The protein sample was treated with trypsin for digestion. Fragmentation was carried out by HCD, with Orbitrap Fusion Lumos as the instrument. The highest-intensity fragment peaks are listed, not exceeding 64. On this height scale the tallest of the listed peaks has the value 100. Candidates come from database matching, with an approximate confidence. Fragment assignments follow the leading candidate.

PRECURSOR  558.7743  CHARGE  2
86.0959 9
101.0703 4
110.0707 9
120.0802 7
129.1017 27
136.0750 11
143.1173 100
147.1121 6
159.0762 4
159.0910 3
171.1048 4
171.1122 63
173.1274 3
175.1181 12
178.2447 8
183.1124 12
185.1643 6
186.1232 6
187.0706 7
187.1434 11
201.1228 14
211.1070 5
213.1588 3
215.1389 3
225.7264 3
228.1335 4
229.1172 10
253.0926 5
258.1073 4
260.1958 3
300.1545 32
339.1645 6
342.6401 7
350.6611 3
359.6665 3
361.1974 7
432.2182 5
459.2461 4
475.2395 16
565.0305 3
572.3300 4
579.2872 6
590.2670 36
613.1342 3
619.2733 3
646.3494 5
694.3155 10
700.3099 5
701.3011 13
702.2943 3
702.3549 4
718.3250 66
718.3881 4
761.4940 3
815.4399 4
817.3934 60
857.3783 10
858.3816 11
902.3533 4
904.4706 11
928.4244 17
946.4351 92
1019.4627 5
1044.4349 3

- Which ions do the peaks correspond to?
  y1 +R = 175.1181; y2 +W = 361.1974; y3 +N = 475.2395; y4 +D = 590.2670; y5 +Q = 718.3250; y5^2 = 359.6665; y6 +V = 817.3934; y7 +E = 946.4351; b2 +AV = 171.1122; b3 +E = 300.1545; y5-H2O = 700.3099; y5-NH3 = 701.3011; y5-H2O^2 = 350.6611; y7-H2O = 928.4244; a2 = 143.1173; internal-VE-CO = 201.1228; internal-VE-H2O = 211.1070; internal-VQ = 228.1335; internal-VE = 229.1172; immonium Q = 101.0703; immonium W = 159.0910

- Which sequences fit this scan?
  AVEVQDNWR - firm, 99%

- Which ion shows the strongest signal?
  Ion a2 is the peak at m/z 143.1173: the first 2 residues (AV), charge 1+, minus CO.

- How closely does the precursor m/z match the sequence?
  The error is -1.7 ppm relative to the theoretical m/z of 558.7753.